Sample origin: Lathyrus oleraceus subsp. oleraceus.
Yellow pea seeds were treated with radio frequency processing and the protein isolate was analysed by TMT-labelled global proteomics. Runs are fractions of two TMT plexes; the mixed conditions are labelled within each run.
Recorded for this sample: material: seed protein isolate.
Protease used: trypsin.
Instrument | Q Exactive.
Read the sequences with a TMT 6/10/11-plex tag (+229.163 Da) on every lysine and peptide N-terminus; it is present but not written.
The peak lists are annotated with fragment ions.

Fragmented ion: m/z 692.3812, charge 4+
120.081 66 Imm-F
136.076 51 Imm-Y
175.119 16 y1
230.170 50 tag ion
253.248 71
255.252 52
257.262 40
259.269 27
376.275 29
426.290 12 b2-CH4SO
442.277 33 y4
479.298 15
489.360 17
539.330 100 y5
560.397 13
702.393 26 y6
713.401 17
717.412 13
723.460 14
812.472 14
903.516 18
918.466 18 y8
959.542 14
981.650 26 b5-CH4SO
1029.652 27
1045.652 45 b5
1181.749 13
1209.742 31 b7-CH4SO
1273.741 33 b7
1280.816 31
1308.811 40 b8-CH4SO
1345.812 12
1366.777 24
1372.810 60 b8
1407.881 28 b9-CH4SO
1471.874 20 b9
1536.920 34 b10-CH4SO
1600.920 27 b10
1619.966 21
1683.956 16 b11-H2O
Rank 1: M(+15.99)IPTKPMVVETFSEYPPLGR - about even; MIPTKPM(+15.99)VVETFSEYPPLGR - about even
Neutral mass: 2765.496 Da